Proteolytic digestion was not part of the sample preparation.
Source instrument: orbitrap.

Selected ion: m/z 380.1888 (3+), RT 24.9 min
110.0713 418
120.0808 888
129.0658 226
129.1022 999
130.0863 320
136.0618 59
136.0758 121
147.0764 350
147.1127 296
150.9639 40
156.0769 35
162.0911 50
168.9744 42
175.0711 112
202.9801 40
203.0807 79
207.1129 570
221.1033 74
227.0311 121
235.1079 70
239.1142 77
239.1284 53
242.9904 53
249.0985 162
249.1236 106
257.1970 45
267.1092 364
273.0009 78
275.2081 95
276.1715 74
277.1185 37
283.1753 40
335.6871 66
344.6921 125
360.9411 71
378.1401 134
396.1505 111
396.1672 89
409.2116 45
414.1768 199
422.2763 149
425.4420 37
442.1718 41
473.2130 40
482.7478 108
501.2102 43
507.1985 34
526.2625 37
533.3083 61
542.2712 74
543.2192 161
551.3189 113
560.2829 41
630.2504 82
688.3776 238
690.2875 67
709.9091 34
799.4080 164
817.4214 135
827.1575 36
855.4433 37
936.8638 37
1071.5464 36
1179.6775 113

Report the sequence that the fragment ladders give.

The neutral mass calculated from the precursor m/z 380.1888 and charge 3+ is 1137.545 Da.

y series from the C-terminal end, starting value H2O + H+ (19.018):
y1 147.1127: +128.0949 = K
y2 275.2081: +128.0954 = K
y3 422.2763: +147.0682 = F
y4 551.3189: +129.0426 = E
y5 688.3776: +137.0587 = H
y6 817.4214: +129.0438 = E
From the last y ion up to MH+: 321.13 = a gap of unknown composition

These steps get as far as [321.13]EHEFKK, leaving the gaps open.

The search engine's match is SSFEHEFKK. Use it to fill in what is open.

SSF accounts for the 321.13 gap (calc. 321.132).
Whole peptide: calculated 1137.545 Da, measured 1137.545.

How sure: firm, 99%
Peaks accounted for: 147.1127 y1; 275.2081 y2; 422.2763 y3; 551.3189 y4; 688.3776 y5; 344.6921 y5 2+; 817.4214 y6; 409.2116 y6 2+; 482.7478 y7 2+; 526.2625 y8 2+; 175.0711 b2; 129.1022 y1-H2O; 130.0863 y1-NH3; 257.1970 y2-H2O; 533.3083 y4-H2O; 335.6871 y5-H2O 2+; 799.4080 y6-H2O; 147.0764 a2; 207.1129 internal SF-CO; 235.1079 internal SF; 239.1142 internal EH-CO; 249.0985 internal EH-H2O; 249.1236 internal FE-CO; 267.1092 internal EH; 276.1715 internal FK; 277.1185 internal FE; 378.1401 internal EHE-H2O; 396.1505 internal EHE; 396.1672 internal FEH-H2O; 414.1768 internal FEH; 501.2102 internal SFEH; 542.2712 internal HEFK; 543.2192 internal FEHE; 110.0713 immonium H; 120.0808 immonium F